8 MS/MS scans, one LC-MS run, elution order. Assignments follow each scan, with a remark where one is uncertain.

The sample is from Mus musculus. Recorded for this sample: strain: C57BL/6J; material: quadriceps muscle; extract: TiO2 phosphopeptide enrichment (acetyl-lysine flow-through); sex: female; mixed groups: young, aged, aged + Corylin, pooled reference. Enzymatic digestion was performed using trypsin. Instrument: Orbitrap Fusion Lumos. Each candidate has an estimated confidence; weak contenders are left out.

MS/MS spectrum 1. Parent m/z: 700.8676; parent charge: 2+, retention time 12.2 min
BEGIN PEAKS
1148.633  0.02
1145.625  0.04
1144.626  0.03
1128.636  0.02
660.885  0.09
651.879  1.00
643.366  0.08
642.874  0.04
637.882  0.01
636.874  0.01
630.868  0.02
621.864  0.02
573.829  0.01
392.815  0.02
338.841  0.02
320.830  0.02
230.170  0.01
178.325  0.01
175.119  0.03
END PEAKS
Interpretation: [TMT6plex]-K[TMT6plex]NSAS[Phospho]AER
Confidence: 30%
Other candidates: [TMT6plex]-K[TMT6plex]NS[Phospho]ASAER (25%)
Too few site-determining ions to place the modification firmly.
Precursor neutral mass: 1399.721 Da
Fragment annotation for the first candidate:
BEGIN PEAKS
1148.633  0.02 n/a
1145.625  0.04 n/a
1144.626  0.03 n/a
1128.636  0.02 b7-H3PO4
660.885  0.09 n/a
651.879  1.00 parent-H3PO4 2+
643.366  0.08 n/a
642.874  0.04 n/a
637.882  0.01 n/a
636.874  0.01 n/a
630.868  0.02 n/a
621.864  0.02 n/a
573.829  0.01 n/a
392.815  0.02 n/a
338.841  0.02 n/a
320.830  0.02 n/a
230.170  0.01 whole tag
178.325  0.01 n/a
175.119  0.03 y1
END PEAKS

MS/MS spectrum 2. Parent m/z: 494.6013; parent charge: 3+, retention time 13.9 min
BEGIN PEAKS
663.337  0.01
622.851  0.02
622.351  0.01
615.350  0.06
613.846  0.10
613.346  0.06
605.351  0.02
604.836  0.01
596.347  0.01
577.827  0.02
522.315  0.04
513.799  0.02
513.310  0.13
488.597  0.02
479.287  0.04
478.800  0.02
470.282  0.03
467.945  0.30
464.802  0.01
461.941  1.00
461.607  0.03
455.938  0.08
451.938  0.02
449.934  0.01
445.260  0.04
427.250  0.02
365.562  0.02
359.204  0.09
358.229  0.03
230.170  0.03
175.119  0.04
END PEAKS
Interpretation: [TMT6plex]-QSPGK[TMT6plex]S[Phospho]PSR
Confidence: 98%
Modifications: a TMT 6/10/11-plex tag on the N-terminus, a TMT 6/10/11-plex tag on K5 and phosphorylation on S6
Precursor neutral mass: 1480.782 Da
Order not fixed by the main ion series: P3-K5, P7-S8
Fragment annotation:
BEGIN PEAKS
663.337  0.01 n/a
622.851  0.02 n/a
622.351  0.01 n/a
615.350  0.06 n/a
613.846  0.10 n/a
613.346  0.06 n/a
605.351  0.02 b8-H3PO4 2+
604.836  0.01 n/a
596.347  0.01 n/a
577.827  0.02 n/a
522.315  0.04 n/a
513.799  0.02 y8-H3PO4 2+
513.310  0.13 b6-H3PO4 2+
488.597  0.02 parent-H2O 3+
479.287  0.04 n/a
478.800  0.02 b5 2+
470.282  0.03 b5-NH3 2+
467.945  0.30 n/a
464.802  0.01 n/a
461.941  1.00 parent-H3PO4 3+
461.607  0.03 n/a
455.938  0.08 n/a
451.938  0.02 n/a
449.934  0.01 n/a
445.260  0.04 b2
427.250  0.02 b2-H2O
365.562  0.02 n/a
359.204  0.09 y3
358.229  0.03 b1
230.170  0.03 whole tag
175.119  0.04 y1
END PEAKS

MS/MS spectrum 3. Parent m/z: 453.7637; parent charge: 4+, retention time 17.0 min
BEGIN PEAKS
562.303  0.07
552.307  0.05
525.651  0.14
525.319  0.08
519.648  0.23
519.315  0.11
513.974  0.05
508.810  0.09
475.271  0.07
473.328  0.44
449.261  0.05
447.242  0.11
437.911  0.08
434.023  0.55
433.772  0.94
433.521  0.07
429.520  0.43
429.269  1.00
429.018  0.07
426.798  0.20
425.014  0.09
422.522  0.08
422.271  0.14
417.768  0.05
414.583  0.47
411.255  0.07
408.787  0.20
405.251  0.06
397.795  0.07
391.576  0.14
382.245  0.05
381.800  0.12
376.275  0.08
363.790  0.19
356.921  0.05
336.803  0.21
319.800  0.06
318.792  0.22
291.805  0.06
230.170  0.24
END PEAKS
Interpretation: [TMT6plex]-SASSPK[TMT6plex]RS[Phospho]PK[TMT6plex]
Confidence: 95%
Modifications: a TMT 6/10/11-plex tag on the N-terminus, a TMT 6/10/11-plex tag on K6, phosphorylation on S8 and a TMT 6/10/11-plex tag on K10
Precursor neutral mass: 1811.026 Da
Order not fixed by the main ion series: S1-S3, P5-K6
Fragment annotation:
BEGIN PEAKS
562.303  0.07 b4
552.307  0.05 n/a
525.651  0.14 n/a
525.319  0.08 n/a
519.648  0.23 n/a
519.315  0.11 n/a
513.974  0.05 n/a
508.810  0.09 b6 2+
475.271  0.07 b3
473.328  0.44 y2
449.261  0.05 parent-H2O 4+
447.242  0.11 b8 3+
437.911  0.08 n/a
434.023  0.55 n/a
433.772  0.94 n/a
433.521  0.07 n/a
429.520  0.43 parent-H3PO4 4+ isotope
429.269  1.00 parent-H3PO4 4+
429.018  0.07 n/a
426.798  0.20 n/a
425.014  0.09 n/a
422.522  0.08 n/a
422.271  0.14 n/a
417.768  0.05 n/a
414.583  0.47 n/a
411.255  0.07 n/a
408.787  0.20 n/a
405.251  0.06 n/a
397.795  0.07 n/a
391.576  0.14 b7 3+
382.245  0.05 n/a
381.800  0.12 n/a
376.275  0.08 y1
363.790  0.19 n/a
356.921  0.05 n/a
336.803  0.21 n/a
319.800  0.06 n/a
318.792  0.22 n/a
291.805  0.06 n/a
230.170  0.24 whole tag
END PEAKS

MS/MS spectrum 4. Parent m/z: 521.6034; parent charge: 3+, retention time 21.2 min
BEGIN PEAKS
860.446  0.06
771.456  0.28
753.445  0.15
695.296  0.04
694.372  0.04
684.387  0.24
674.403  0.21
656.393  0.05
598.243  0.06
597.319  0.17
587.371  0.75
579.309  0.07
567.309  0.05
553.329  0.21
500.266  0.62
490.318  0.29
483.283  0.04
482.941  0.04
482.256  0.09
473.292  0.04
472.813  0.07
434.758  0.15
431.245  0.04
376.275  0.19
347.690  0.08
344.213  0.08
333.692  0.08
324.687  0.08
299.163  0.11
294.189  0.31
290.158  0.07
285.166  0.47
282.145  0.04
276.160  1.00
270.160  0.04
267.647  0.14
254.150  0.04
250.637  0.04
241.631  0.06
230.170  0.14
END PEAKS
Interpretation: [TMT6plex]-NSS[Phospho]PPPSPNK[TMT6plex]
Confidence: 95%
Modifications: a TMT 6/10/11-plex tag on the N-terminus, phosphorylation on S3 and a TMT 6/10/11-plex tag on K10
Precursor neutral mass: 1561.788 Da
Order not fixed by the main ion series: none
Fragment annotation:
BEGIN PEAKS
860.446  0.06 n/a
771.456  0.28 y5
753.445  0.15 y5-H2O
695.296  0.04 b4
694.372  0.04 b5-H3PO4
684.387  0.24 n/a
674.403  0.21 y4
656.393  0.05 y4-H2O
598.243  0.06 b3
597.319  0.17 b4-H3PO4
587.371  0.75 y3
579.309  0.07 n/a
567.309  0.05 n/a
553.329  0.21 n/a
500.266  0.62 b3-H3PO4
490.318  0.29 y2
483.283  0.04 y7 2+
482.941  0.04 n/a
482.256  0.09 n/a
473.292  0.04 y2-NH3
472.813  0.07 n/a
434.758  0.15 y6 2+
431.245  0.04 b2
376.275  0.19 y1
347.690  0.08 n/a
344.213  0.08 b1
333.692  0.08 n/a
324.687  0.08 n/a
299.163  0.11 n/a
294.189  0.31 y3 2+
290.158  0.07 n/a
285.166  0.47 n/a
282.145  0.04 int PPS
276.160  1.00 n/a
270.160  0.04 n/a
267.647  0.14 n/a
254.150  0.04 n/a
250.637  0.04 n/a
241.631  0.06 n/a
230.170  0.14 whole tag
END PEAKS

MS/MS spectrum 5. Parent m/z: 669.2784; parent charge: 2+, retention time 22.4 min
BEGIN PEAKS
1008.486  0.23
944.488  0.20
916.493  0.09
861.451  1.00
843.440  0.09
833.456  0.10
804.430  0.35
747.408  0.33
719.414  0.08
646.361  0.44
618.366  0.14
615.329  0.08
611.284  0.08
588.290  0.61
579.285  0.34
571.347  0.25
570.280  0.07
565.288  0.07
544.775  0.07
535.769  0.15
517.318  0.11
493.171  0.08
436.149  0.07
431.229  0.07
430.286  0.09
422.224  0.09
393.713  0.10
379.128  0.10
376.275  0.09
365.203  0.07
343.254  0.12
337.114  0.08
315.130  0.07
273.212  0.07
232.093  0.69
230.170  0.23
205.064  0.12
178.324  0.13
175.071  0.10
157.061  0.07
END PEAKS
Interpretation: [TMT6plex]-LSSETGGM[Oxidation]GS[Phospho]S
Confidence: 75%
Other candidates: [TMT6plex]-LSSETGGM[Oxidation]GSS[Phospho] (20%)
Too few site-determining ions to place the modification firmly.
Precursor neutral mass: 1336.542 Da
Fragment annotation for the first candidate:
BEGIN PEAKS
1008.486  0.23 b8
944.488  0.20 b8-CH4SO
916.493  0.09 n/a
861.451  1.00 b7
843.440  0.09 b7-H2O
833.456  0.10 a7
804.430  0.35 b6
747.408  0.33 b5
719.414  0.08 a5
646.361  0.44 b4
618.366  0.14 a4
615.329  0.08 n/a
611.284  0.08 n/a
588.290  0.61 n/a
579.285  0.34 n/a
571.347  0.25 n/a
570.280  0.07 n/a
565.288  0.07 n/a
544.775  0.07 n/a
535.769  0.15 n/a
517.318  0.11 b3
493.171  0.08 y6-H3PO4
436.149  0.07 y5-H3PO4
431.229  0.07 n/a
430.286  0.09 b2
422.224  0.09 n/a
393.713  0.10 n/a
379.128  0.10 y4-H3PO4
376.275  0.09 n/a
365.203  0.07 n/a
343.254  0.12 b1
337.114  0.08 n/a
315.130  0.07 n/a
273.212  0.07 n/a
232.093  0.69 y3-H3PO4
230.170  0.23 whole tag
205.064  0.12 int GM[Oxidation]
178.324  0.13 n/a
175.071  0.10 y2-H3PO4
157.061  0.07 n/a
END PEAKS

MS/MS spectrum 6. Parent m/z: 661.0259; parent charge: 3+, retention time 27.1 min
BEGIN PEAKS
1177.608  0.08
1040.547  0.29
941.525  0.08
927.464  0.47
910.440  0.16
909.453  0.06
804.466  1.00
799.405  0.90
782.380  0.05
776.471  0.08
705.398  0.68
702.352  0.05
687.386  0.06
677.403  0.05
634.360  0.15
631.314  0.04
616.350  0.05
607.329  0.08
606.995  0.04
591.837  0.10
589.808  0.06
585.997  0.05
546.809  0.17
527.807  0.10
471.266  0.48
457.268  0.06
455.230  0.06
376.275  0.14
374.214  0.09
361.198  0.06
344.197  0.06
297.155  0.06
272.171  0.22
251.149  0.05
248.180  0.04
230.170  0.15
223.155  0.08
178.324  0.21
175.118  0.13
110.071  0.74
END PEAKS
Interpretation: [TMT6plex]-TTTTAVHIQPAQEQAR
Confidence: 99%
Modifications: a TMT 6/10/11-plex tag on the N-terminus
Precursor neutral mass: 1980.056 Da
Order not fixed by the main ion series: T1-T4, Q12-E13, Q14-A15
Fragment annotation:
BEGIN PEAKS
1177.608  0.08 y10
1040.547  0.29 y9
941.525  0.08 b7
927.464  0.47 y8
910.440  0.16 y8-NH3
909.453  0.06 y8-H2O
804.466  1.00 b6
799.405  0.90 y7
782.380  0.05 y7-NH3
776.471  0.08 a6
705.398  0.68 b5
702.352  0.05 y6
687.386  0.06 b5-H2O
677.403  0.05 a5
634.360  0.15 b4
631.314  0.04 y5
616.350  0.05 b4-H2O
607.329  0.08 n/a
606.995  0.04 n/a
591.837  0.10 b9 2+
589.808  0.06 n/a
585.997  0.05 n/a
546.809  0.17 n/a
527.807  0.10 b8 2+
471.266  0.48 b7 2+
457.268  0.06 n/a
455.230  0.06 y8-H2O 2+
376.275  0.14 n/a
374.214  0.09 y3
361.198  0.06 n/a
344.197  0.06 n/a
297.155  0.06 int QPA
272.171  0.22 n/a
251.149  0.05 int HI
248.180  0.04 n/a
230.170  0.15 whole tag
223.155  0.08 int HI-CO
178.324  0.21 n/a
175.118  0.13 y1
110.071  0.74 H immonium
END PEAKS

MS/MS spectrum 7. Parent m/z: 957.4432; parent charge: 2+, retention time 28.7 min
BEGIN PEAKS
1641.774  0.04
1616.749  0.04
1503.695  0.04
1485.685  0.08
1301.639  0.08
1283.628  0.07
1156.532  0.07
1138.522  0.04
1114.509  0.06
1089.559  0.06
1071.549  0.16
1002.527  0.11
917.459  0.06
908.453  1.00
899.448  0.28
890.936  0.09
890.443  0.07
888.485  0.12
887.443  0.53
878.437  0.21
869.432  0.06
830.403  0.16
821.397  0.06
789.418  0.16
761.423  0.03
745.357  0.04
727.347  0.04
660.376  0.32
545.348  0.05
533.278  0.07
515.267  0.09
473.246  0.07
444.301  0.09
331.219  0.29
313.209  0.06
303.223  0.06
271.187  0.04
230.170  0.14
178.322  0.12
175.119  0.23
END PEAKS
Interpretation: [TMT6plex]-TLTDEVNS[Phospho]PDSDRR
Confidence: 55%
Other candidates: [TMT6plex]-TLTDEVNSPDS[Phospho]DRR (45%)
Too few site-determining ions to place the modification firmly.
Precursor neutral mass: 1912.872 Da
Fragment annotation for the first candidate:
BEGIN PEAKS
1641.774  0.04 b13-H3PO4
1616.749  0.04 n/a
1503.695  0.04 n/a
1485.685  0.08 b12-H3PO4
1301.639  0.08 n/a
1283.628  0.07 b10-H3PO4
1156.532  0.07 y10-H3PO4
1138.522  0.04 n/a
1114.509  0.06 n/a
1089.559  0.06 n/a
1071.549  0.16 b8-H3PO4
1002.527  0.11 b7
917.459  0.06 n/a
908.453  1.00 parent-H3PO4 2+
899.448  0.28 n/a
890.936  0.09 n/a
890.443  0.07 n/a
888.485  0.12 b6
887.443  0.53 n/a
878.437  0.21 n/a
869.432  0.06 n/a
830.403  0.16 n/a
821.397  0.06 b13-H3PO4 2+
789.418  0.16 b5
761.423  0.03 a5
745.357  0.04 y6
727.347  0.04 y6-H2O
660.376  0.32 b4
545.348  0.05 b3
533.278  0.07 y4
515.267  0.09 y4-H2O
473.246  0.07 n/a
444.301  0.09 b2
331.219  0.29 b1
313.209  0.06 y2-H2O
303.223  0.06 a1
271.187  0.04 n/a
230.170  0.14 whole tag
178.322  0.12 n/a
175.119  0.23 y1
END PEAKS

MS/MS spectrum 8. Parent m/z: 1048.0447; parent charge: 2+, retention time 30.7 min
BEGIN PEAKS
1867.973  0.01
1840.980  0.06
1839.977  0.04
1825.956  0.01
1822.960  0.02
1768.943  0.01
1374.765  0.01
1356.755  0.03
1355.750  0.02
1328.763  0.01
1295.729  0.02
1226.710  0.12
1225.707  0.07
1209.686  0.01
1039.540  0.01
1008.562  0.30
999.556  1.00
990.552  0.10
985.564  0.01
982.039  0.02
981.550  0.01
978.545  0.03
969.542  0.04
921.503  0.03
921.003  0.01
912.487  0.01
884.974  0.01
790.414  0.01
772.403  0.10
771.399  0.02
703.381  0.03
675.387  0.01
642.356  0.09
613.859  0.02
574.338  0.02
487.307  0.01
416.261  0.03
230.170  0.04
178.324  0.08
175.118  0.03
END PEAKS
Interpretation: [Acetyl]-SK[TMT6plex]SES[Phospho]PK[TMT6plex]EPEQLR
Confidence: 99%
Modifications: acetylation on the N-terminus, a TMT 6/10/11-plex tag on K2, phosphorylation on S5 and a TMT 6/10/11-plex tag on K7
Precursor neutral mass: 2094.075 Da
Order not fixed by the main ion series: S1-K2, P6-K7, P9-E10, Q11-L12
Fragment annotation:
BEGIN PEAKS
1867.973  0.01 n/a
1840.980  0.06 n/a
1839.977  0.04 n/a
1825.956  0.01 n/a
1822.960  0.02 n/a
1768.943  0.01 n/a
1374.765  0.01 n/a
1356.755  0.03 b8-H3PO4 isotope
1355.750  0.02 b8-H3PO4
1328.763  0.01 n/a
1295.729  0.02 n/a
1226.710  0.12 b7-H3PO4
1225.707  0.07 y8
1209.686  0.01 n/a
1039.540  0.01 n/a
1008.562  0.30 n/a
999.556  1.00 n/a
990.552  0.10 n/a
985.564  0.01 n/a
982.039  0.02 n/a
981.550  0.01 n/a
978.545  0.03 n/a
969.542  0.04 n/a
921.503  0.03 n/a
921.003  0.01 n/a
912.487  0.01 n/a
884.974  0.01 n/a
790.414  0.01 n/a
772.403  0.10 b5-H3PO4
771.399  0.02 y6
703.381  0.03 b4
675.387  0.01 a4
642.356  0.09 y5
613.859  0.02 b7-H3PO4 2+
574.338  0.02 b3
487.307  0.01 b2
416.261  0.03 y3
230.170  0.04 whole tag
178.324  0.08 n/a
175.118  0.03 y1
END PEAKS